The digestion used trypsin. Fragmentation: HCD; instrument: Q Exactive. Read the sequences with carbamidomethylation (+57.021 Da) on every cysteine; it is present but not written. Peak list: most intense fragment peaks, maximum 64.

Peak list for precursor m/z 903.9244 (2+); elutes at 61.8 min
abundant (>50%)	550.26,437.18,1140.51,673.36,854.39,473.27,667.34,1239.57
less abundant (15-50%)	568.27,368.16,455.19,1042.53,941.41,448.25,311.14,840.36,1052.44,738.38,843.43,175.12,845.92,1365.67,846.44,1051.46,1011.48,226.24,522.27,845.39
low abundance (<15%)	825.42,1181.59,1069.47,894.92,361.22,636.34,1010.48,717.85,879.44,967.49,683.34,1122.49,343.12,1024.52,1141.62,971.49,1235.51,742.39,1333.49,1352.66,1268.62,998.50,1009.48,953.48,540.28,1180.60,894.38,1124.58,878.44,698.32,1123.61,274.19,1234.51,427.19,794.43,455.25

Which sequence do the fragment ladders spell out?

From precursor m/z 903.9244 and charge 2+, the neutral mass comes to 1805.834 Da.

y ladder (C-terminus first), start = water + proton (19.018):
y1 175.12: +156.10 = R
y2 274.19: +99.07 = V
y3 361.22: +87.03 = S
y4 448.25: +87.03 = S
y(n) 673.36: +225.11 = tentatively P + Q, order unknown
y(n) 840.36: +167.00 = S(+79.97)
y(n) 941.41: +101.05 = T
y(n) 1069.47: +128.06 = Q
y(n) 1140.51: +71.04 = A
y(n) 1239.57: +99.06 = V
y(n) 1352.66: +113.09 = L/I
From the final y ion to the whole peptide (MH+): 454.18 = a gap of unknown composition

b ladder as read from the N-terminus, with a proton (1.007) as the base:
b(n) 311.14: +310.13 = tentatively F + Y, order unknown
b(n) 368.16: +57.02 = G
b(n) 455.19: +87.03 = S
b(n) 568.27: +113.08 = L/I
b(n) 667.34: +99.07 = V
b(n) 738.38: +71.04 = A
b(n) 967.49: +229.11 = tentatively Q + T, order unknown

What the steps support is <310.13>GSLVAQTS[Phospho]<225.11>SSVR; they leave the rest open. Read L as L or I.

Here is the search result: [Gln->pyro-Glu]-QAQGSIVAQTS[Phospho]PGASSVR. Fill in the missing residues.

310.13 Da is [Gln->pyro-Glu]-QAQ, whose residues add up to 310.128.
225.11 Da is PGA, whose residues add up to 225.111.
Calculated mass 1805.831 Da; observed 1805.834 Da.

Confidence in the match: firm
Fragment ions:
ion	m/z
y1	175.12
y2	274.19
y3	361.22
y4	448.25
y7	673.36
y8	840.36
y9	941.41
y10	1069.47
y11	1140.51
y12	1239.57
y13	1352.66
b3	311.14
b4	368.16
b5	455.19
b6	568.27
b7	667.34
b8	738.38
b10	967.49
y8-H3PO4	742.39
y9-H3PO4	843.43
y10-H3PO4	971.49
y10-H2O	1051.46
y10-NH3	1052.44
y11-H3PO4	1042.53
y11-H2O	1122.49
b5-H2O	437.18
b6-H2O	550.26
a5	427.19
a6	540.28
p-H2O(2+)	894.92